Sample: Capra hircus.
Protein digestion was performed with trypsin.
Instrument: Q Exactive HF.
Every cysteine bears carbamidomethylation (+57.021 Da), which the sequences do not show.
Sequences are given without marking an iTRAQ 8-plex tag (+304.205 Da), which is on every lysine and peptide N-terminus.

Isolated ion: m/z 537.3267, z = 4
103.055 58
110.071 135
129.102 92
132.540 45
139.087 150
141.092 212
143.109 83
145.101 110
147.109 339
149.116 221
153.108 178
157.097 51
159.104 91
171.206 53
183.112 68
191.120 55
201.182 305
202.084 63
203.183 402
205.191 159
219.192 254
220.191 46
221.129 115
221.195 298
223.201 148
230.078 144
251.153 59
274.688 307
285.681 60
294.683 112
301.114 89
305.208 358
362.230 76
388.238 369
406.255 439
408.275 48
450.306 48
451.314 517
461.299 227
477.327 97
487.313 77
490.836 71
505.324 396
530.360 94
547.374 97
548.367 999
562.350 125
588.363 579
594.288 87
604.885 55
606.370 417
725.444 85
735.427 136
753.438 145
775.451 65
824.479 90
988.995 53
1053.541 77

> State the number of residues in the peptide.
11 residues in total.

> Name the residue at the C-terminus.
K = lysine.

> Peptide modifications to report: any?
No, none to report.

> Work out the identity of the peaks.
274.69: y(2)(2+); 301.11: internal AND; 305.21: intact tag; 406.26: b(1); 451.31: y(1); 477.33: a(2); 487.31: b(2)-H2O; 490.84: y(3)(2+); 505.32: b(2); 547.37: y(4)(2+); 548.37: y(2); 588.36: b(3)-H2O; 604.89: y(5)(2+); 606.37: b(3); 725.44: a(4); 735.43: b(4)-H2O; 753.44: b(4); 775.45: internal NDLK; 824.48: b(5); 1053.54: b(7)

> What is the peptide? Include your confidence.
TVTFANDLKPK, probability 99%

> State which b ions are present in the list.
b1, b2, b3, b4, b5 and b7.